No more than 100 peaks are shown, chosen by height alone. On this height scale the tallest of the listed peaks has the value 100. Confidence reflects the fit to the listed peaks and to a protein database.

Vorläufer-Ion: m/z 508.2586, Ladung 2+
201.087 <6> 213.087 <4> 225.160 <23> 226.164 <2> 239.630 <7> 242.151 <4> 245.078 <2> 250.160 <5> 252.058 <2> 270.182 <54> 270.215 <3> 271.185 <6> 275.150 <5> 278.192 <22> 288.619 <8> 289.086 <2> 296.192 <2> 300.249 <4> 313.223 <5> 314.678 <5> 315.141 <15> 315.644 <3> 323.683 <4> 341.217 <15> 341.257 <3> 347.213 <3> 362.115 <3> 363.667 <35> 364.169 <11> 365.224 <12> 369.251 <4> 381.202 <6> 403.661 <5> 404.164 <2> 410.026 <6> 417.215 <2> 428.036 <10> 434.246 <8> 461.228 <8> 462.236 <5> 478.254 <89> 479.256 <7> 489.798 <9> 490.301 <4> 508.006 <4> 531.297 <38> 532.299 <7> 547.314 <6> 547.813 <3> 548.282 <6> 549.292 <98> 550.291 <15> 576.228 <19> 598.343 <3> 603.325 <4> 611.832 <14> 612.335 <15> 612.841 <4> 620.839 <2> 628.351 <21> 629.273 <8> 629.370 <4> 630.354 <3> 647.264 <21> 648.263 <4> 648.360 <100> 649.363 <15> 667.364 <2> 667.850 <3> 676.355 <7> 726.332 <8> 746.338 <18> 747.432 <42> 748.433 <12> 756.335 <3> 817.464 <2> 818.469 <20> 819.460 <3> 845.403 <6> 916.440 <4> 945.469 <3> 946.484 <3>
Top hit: VAVVAPMS[+79.9663]R[+6.0201]
Posterior probability: 99%
Not ruled out: none
Modified residues: phosphorylation on S8 and a heavy SILAC label on R9
Precursor error: -0.2 ppm
Explained intensity: 59%
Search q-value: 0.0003
Protein: Rap guanine nucleotide exchange factor 1 (RAPGEF1, Q13905)
Protein's organism: Homo sapiens
Measured neutral mass: 1014.503 Da
Order not shown by the fragments: P6-R9
Marked peaks:
- y(4)-H3PO4^2, 239.630
- y(2)-H3PO4, 250.160
- b(3), 270.182
- b(3) M+1, 271.185
- y(5)-H3PO4^2, 275.150
- y(4)^2, 288.619
- internal-AVVA, 341.217
- b(4), 369.251
- y(3)-H3PO4, 381.202
- y(4)-H3PO4, 478.254
- y(4)-H3PO4 M+1, 479.256
- y(5)-H3PO4, 549.292
- y(5)-H3PO4 M+1, 550.291
- y(4), 576.228
- y(5), 647.264
- y(5) M+1, 648.263
- y(6)-H3PO4, 648.360
- y(6)-H3PO4 M+1, 649.363
- y(6), 746.338
- y(7)-H3PO4, 747.432
- y(7)-H3PO4 M+1, 748.433
- y(8)-H3PO4, 818.469
- y(7), 845.403
- y(8), 916.440

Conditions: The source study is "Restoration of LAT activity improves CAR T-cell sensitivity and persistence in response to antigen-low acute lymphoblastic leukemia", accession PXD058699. The biological material was derived from Homo sapiens. Recorded for this sample: strain: Jurkat (CD22BBz CAR clone) co-incubated with NALM6; material: cells; time: 15 min co-incubation; extract: phosphopeptides (TiO2 and Fe-NTA enrichment); fraction: high pH fraction 5. Digestion enzyme: trypsin. The measurements used Q Exactive HF-X as the mass spectrometer and HCD for fragmentation.